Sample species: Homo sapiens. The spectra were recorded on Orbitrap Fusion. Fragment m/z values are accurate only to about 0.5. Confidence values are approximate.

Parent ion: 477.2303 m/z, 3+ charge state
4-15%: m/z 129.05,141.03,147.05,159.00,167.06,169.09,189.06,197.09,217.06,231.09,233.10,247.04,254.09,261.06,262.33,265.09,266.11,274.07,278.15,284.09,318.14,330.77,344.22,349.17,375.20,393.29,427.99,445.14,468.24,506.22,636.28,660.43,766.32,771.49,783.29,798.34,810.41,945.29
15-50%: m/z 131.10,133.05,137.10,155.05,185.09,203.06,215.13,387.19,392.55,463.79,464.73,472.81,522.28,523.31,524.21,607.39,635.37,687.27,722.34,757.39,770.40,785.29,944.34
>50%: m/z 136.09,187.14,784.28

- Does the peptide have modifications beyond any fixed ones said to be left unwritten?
  Yes. Modification entry: carbamidomethylation on C6 and a heavy SILAC label on R12.

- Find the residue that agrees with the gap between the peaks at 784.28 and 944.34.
  The match is cysteine (C) with carbamidomethylation: gap 160.06, residue mass 160.03.

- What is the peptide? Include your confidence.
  {"GTLTLC[+57.0215]PYHSDR[+10.0083]": "99%"}

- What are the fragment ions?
  - 131.10: a(2)
- 136.09: imm Y
- 141.03: b(2)-H2O
- 159.00: b(2)
- 167.06: y(1)-H2O
- 185.09: y(1)
- 187.14: b(4)^2
- 254.09: b(3)-H2O
- 344.22: y(5)^2
- 387.19: y(3)
- 392.55: y(6)^2
- 468.24: b(5)-H2O
- 472.81: y(7)^2
- 506.22: y(4)-H2O
- 522.28: b(9)^2
- 524.21: y(4)
- 687.27: y(5)
- 784.28: y(6)
- 785.29: y(6)+i
- 944.34: y(7)
- 945.29: y(7)+i

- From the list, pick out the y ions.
  y1, y3, y4, y5, y6 and y7.